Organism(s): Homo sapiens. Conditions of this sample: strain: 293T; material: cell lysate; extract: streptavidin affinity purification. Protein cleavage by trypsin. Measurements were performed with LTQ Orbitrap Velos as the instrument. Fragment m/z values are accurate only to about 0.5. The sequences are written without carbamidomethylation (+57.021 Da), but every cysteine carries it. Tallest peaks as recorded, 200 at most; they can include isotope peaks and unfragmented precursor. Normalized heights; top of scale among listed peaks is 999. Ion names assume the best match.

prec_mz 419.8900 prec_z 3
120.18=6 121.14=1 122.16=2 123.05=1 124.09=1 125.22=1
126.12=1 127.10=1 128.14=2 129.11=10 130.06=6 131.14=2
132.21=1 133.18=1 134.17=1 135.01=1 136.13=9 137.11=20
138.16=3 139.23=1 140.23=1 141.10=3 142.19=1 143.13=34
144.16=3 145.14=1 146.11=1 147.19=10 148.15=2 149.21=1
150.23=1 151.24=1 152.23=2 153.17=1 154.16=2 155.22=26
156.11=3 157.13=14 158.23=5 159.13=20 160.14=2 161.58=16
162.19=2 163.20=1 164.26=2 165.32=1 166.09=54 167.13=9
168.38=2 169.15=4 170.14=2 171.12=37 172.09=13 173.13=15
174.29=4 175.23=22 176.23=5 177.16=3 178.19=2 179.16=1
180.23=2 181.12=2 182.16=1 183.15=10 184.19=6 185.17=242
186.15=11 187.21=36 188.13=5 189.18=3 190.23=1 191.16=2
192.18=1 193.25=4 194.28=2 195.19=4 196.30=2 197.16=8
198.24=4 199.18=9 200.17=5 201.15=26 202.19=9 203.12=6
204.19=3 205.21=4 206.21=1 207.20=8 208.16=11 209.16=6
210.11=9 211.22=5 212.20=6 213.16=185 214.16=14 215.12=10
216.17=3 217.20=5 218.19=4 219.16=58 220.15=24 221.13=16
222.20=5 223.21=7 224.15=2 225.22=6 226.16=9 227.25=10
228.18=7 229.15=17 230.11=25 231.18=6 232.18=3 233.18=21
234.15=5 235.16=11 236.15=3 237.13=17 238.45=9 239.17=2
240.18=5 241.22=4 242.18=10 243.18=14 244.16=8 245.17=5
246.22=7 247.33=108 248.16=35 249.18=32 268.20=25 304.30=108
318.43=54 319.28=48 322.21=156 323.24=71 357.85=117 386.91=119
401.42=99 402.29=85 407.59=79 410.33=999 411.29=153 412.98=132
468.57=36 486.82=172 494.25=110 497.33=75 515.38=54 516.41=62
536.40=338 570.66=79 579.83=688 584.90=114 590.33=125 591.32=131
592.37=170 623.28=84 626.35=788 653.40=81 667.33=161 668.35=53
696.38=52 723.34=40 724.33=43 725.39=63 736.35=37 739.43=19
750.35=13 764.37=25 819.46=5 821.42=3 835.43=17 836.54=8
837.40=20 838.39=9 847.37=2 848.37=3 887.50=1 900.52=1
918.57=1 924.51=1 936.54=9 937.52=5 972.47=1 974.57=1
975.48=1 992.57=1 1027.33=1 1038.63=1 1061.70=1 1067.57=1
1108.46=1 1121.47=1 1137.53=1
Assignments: 185.17 y1 | 322.21 y2 | 219.16 y3 2+ | 494.25 y4 | 623.28 y5 | 736.35 y6 | 486.82 y8 2+ | 536.40 y9 2+ | 579.83 y10 2+ | 386.91 y10 3+ | 187.21 b2 | 318.43 b6 2+ | 764.37 b7 | 268.20 b3-H2O | 159.13 a2
Sequences that fit: {"VSVHVIEGDHR[Label:13C(6)15N(4)]": 0.99}
Formula: C47[13C]6H86N14[15N]4O17 | Monoisotopic mass: 1256.6501 Da | Precursor error: -1.5 ppm | Intensity explained: 29% | Bonds covered: 9 of 10 | Protein: Fatty acid synthase (FASN, P49327) | Residues: 2472-2482 | Measured neutral mass: 1256.648 Da | Stretches of unproven order: H4-V5